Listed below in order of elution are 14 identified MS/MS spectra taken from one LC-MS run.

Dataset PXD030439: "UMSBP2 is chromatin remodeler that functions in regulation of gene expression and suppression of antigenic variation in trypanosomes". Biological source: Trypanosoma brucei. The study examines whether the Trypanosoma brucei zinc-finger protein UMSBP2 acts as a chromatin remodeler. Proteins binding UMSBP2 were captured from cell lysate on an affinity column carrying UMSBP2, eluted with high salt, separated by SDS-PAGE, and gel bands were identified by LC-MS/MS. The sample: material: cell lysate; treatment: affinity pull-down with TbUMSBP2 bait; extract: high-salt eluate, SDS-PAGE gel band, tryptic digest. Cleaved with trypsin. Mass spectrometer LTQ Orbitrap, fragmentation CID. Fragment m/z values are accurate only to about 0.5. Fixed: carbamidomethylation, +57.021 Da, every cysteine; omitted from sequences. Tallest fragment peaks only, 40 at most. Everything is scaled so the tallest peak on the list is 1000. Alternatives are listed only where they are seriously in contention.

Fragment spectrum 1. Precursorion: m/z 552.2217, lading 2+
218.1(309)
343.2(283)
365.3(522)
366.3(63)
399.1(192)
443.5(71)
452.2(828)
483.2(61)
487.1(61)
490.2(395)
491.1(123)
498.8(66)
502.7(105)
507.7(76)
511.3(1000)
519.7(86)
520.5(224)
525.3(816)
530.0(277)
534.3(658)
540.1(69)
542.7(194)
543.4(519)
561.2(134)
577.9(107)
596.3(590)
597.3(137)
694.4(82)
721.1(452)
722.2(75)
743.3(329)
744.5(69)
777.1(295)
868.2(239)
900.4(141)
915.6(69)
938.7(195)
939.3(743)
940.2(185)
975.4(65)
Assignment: EACM(+15.99)ACFAK
Posterior probability: 99%
Peak identities: y2 (218.1), b3-H2O (343.2), y3 (365.3), y3 13C (366.3), y7 2+ (452.2), b4-H2O (490.2), b4-H2O 13C (491.1), y4 (525.3), parent-H2O 2+ (543.4), b5-H2O (561.2), y5 (596.3), y5 13C (597.3), y6 (743.3), y6 13C (744.5), b8-H2O (939.3), b8-H2O 13C (940.2)

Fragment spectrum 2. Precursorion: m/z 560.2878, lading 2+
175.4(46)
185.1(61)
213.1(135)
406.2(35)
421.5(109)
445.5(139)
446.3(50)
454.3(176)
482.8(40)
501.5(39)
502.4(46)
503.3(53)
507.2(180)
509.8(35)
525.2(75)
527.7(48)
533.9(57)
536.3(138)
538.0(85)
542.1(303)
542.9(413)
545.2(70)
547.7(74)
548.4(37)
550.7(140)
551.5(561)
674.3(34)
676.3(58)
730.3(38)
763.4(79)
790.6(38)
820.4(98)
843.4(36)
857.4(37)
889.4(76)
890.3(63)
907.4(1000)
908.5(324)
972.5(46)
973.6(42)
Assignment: VISGSDDASLR
Posterior probability: 99%
Peak identities: a2 (185.1), b2 (213.1), y4 (446.3), y9 2+ (454.3), parent-H2O 2+ (551.5), b7 (674.3), y6 (676.3), y7 (763.4), y8 (820.4), y9-H2O (889.4), y9 (907.4), y9 13C (908.5)

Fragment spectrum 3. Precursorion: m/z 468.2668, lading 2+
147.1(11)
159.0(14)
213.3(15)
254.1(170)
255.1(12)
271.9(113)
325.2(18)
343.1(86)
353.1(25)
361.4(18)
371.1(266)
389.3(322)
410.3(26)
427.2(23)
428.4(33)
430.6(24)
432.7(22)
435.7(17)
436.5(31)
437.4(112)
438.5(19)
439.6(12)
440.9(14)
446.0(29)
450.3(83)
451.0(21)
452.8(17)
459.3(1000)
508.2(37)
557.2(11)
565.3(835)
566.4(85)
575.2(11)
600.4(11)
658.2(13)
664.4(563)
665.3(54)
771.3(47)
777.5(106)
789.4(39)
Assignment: GTIVGM(+15.99)TLK
Posterior probability: 99%
Peak identities: y1 (147.1), b3-H2O (254.1), b3 (271.9), b4-H2O (353.1), b4 (371.1), y7 2+ (389.3), b5-H2O (410.3), parent-H2O 2+ (459.3), y4 (508.2), y5 (565.3), y5 13C (566.4), b6 (575.2), y6 (664.4), y6 13C (665.3), b8-H2O (771.3), y7 (777.5), b8 (789.4)

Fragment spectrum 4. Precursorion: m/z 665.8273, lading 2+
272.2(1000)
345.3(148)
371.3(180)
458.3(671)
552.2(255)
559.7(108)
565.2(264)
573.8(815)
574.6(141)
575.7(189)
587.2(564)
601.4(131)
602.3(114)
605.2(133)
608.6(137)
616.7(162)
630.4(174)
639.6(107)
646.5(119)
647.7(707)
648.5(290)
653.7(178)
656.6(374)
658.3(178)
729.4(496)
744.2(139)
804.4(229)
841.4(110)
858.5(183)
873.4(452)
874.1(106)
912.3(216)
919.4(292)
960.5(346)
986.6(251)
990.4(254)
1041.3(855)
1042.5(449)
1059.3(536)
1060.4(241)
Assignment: ALCQEAAESVPR
Posterior probability: 99%
Peak identities: y2 (272.2), b3 (345.3), y3 (371.3), y4 (458.3), y10 2+ (573.8), y5 (587.2), b5 (602.3), y11 2+ (630.4), parent-H2O 2+ (656.6), y6 (658.3), y7 (729.4), y8-NH3 (841.4), y8 (858.5), b8 (873.4), b9 (960.5), y9 (986.6)

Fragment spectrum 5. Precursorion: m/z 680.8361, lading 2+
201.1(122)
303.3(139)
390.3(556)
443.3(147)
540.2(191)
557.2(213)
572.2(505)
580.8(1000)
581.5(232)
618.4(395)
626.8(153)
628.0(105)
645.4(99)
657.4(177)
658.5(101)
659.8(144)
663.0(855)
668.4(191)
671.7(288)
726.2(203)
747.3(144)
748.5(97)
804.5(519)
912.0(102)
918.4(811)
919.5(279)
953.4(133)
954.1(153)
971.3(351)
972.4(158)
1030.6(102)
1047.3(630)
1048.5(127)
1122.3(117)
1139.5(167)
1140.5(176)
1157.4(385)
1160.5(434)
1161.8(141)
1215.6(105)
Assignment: AELENGEDLSVGK
Posterior probability: 99%
Peak identities: b2 (201.1), y3 (303.3), y4 (390.3), b4 (443.3), b5-NH3 (540.2), b5 (557.2), y11 2+ (580.8), y6 (618.4), y12 2+ (645.4), parent-H2O 2+ (671.7), b7-NH3 (726.2), y7 (747.3), y8 (804.5), y9 (918.4), y9 13C (919.5), b9-H2O (953.4), b9 (971.3), b9 13C (972.4), y10 (1047.3), y10 13C (1048.5), b11-H2O (1139.5), b11-NH3 (1140.5), b11 (1157.4), y11 (1160.5)

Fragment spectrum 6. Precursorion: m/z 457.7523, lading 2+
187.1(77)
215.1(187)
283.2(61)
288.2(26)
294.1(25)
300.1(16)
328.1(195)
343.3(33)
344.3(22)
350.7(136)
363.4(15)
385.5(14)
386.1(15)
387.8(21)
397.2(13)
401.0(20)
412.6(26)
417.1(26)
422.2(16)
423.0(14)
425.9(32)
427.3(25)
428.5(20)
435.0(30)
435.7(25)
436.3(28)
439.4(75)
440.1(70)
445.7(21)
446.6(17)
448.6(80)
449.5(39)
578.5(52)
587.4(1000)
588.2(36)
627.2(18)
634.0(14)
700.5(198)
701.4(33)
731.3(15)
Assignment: DVIPSDIR
Posterior probability: 90%
Peak identities: a2 (187.1), b2 (215.1), y2 (288.2), b3 (328.1), y6 2+ (350.7), parent-H2O 2+ (448.6), y5 (587.4), y5 13C (588.2), y6 (700.5), y6 13C (701.4)

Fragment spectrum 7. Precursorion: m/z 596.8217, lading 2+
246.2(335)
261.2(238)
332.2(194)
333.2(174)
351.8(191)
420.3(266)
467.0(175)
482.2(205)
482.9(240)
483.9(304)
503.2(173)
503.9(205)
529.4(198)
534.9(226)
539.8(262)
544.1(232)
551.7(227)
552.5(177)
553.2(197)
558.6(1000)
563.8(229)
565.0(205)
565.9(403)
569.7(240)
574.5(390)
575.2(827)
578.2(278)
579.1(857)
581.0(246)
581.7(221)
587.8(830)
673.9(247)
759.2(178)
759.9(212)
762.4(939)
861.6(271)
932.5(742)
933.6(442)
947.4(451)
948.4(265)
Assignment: FIAVQDVSSAR
Posterior probability: 99%
Peak identities: y2 (246.2), b2 (261.2), b3 (332.2), y4 (420.3), y9 2+ (467.0), parent-H2O 2+ (587.8), y7 (762.4), y8 (861.6), y9 (932.5), y9 13C (933.6), b9 (947.4), b9 13C (948.4)

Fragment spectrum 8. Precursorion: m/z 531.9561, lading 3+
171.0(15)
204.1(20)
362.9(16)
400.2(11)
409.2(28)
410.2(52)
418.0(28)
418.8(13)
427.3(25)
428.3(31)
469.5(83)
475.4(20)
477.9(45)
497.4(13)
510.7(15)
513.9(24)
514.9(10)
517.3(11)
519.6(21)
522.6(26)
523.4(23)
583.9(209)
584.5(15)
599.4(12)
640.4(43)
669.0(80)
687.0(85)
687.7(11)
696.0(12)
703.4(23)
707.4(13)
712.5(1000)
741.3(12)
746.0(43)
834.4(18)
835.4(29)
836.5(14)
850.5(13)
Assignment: GISGILVTEGGKYDGK
Posterior probability: 90%
Peak identities: b5-H2O (410.2), b5 (428.3), y9-NH3 2+ or y14-H2O 3+ (469.5), y9 2+ (477.9), y11 2+ (583.9), y13 2+ (669.0), b14-H2O 2+ (687.0), y14-H2O 2+ (703.4), y14 2+ (712.5), y8-H2O (835.4), y8-H2O 13C (836.5)

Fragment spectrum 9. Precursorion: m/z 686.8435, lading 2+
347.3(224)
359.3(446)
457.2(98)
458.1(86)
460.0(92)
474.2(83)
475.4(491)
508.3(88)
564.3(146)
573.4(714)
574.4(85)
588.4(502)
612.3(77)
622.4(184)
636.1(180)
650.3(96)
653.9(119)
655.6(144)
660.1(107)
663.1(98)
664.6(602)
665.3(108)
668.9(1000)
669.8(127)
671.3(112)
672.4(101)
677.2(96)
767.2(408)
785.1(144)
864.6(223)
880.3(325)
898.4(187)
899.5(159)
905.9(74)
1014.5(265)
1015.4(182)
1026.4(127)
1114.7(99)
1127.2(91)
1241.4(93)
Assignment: EEYSYLLQTAR
Posterior probability: 99%
Peak identities: y3 (347.3), y4-H2O (457.2), y4 (475.4), y5 (588.4), y10 2+ (622.4), b6-H2O (767.2), y7 (864.6), b7-H2O (880.3), b7 (898.4), b8 (1026.4), y9 (1114.7)

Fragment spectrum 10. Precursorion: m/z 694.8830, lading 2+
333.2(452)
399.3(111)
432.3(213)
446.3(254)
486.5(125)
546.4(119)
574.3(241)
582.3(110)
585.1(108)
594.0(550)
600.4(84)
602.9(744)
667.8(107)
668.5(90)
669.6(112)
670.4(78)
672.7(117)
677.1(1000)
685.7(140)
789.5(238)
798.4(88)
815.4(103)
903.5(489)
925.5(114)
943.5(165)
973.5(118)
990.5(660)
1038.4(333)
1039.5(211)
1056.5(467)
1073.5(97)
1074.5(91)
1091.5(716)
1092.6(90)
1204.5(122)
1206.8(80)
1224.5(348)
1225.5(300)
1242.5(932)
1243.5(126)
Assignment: ALLTSNSQQLWK
Posterior probability: 99%
Peak identities: y2 (333.2), b4 (399.3), y3 (446.3), b5 (486.5), y9 2+ (546.4), y4 (574.3), b6-H2O (582.3), b6 (600.4), y10 2+ (602.9), parent-H2O 2+ (685.7), y6 (789.5), b8-NH3 (798.4), b8 (815.4), y7 (903.5), b9-H2O (925.5), b9 (943.5), y8-NH3 (973.5), y8 (990.5), b10 (1056.5), y9-H2O (1073.5), y9 (1091.5), y9 13C (1092.6), y10 (1204.5), b11 (1242.5), b11 13C (1243.5)

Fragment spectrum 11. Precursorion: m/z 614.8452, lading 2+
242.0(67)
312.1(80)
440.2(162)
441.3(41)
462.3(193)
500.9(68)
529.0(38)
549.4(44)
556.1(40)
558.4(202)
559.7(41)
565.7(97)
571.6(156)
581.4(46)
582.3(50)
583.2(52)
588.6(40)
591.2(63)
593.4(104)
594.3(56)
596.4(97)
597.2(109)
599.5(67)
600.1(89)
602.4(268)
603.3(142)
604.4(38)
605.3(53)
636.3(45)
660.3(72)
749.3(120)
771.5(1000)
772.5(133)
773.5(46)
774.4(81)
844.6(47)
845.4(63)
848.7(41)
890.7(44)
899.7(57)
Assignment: ESLQPVIDSLK
Posterior probability: 90%
Peak identities: b3-H2O (312.1), b4-H2O (440.2), y4 (462.3), y5-NH3 (558.4), b6-H2O (636.3), b7-H2O (749.3), y7 (771.5), y7 13C (772.5), y8 (899.7)

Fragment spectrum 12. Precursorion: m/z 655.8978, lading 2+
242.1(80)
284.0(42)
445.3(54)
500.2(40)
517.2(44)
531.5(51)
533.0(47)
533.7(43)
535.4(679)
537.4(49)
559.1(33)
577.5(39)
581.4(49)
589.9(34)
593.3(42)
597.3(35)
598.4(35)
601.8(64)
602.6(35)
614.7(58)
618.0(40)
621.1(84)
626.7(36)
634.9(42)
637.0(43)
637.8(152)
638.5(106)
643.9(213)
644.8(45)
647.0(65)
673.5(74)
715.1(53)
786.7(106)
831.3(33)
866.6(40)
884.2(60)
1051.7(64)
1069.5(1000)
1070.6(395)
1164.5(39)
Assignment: LKPWLVEALNK
Posterior probability: 99%
Peak identities: b2 (242.1), y4 (445.3), y9 2+ (535.4), b5 (638.5), parent-H2O 2+ (647.0), y6 (673.5), y7 (786.7), b7 (866.6), y9-H2O (1051.7), y9 (1069.5), y9 13C (1070.6)

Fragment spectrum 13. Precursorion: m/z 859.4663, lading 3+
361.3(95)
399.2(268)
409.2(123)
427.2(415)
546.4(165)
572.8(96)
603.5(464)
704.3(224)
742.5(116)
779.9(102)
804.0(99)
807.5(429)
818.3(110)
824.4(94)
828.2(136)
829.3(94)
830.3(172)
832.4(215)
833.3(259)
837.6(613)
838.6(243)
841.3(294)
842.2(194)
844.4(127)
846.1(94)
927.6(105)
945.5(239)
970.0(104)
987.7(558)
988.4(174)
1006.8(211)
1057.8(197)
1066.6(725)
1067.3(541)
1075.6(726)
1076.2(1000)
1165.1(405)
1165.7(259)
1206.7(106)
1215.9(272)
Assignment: AGGAGIPAFYTPTAVGTVLQTGGQITK
Posterior probability: 90%
Peak identities: y3 (361.3), a6 (399.2), b6-H2O (409.2), b6 (427.2), y5 (546.4), y6 (603.5), y7 (704.3), b9 (742.5), b18-H2O 2+ (807.5), y8 (832.4), y9-H2O (927.6), y9 (945.5), b21 2+ (987.7), b11-H2O (988.4), y21 2+ (1075.6), b25 2+ (1165.1), b26-H2O 2+ (1206.7), b26 2+ or y25-H2O 2+ (1215.9)

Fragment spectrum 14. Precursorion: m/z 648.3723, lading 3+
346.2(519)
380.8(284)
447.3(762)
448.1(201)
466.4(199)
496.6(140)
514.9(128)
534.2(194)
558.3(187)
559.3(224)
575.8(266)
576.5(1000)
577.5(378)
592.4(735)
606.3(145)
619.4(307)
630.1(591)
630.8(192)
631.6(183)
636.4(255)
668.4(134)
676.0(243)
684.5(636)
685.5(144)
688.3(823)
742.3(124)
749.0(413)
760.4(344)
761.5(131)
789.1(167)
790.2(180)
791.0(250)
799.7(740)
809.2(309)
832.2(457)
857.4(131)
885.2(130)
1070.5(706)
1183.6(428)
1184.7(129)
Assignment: YVAQLLTPALIIAETNGR
Posterior probability: 90%
Peak identities: y3 (346.2), y7 2+ (380.8), y4 (447.3), y4 13C (448.1), y5-H2O or b5-NH3 (558.3), y5-NH3 (559.3), y5 (576.5), y5 13C (577.5), b11 2+ (592.4), b13 2+ (684.5), b6 (688.3), y7-H2O (742.3), b14 2+ (749.0), y7 (760.4), y7 13C (761.5), b15 2+ (799.7), b17 2+ (885.2), b10 (1070.5), b11 (1183.6), b11 13C (1184.7)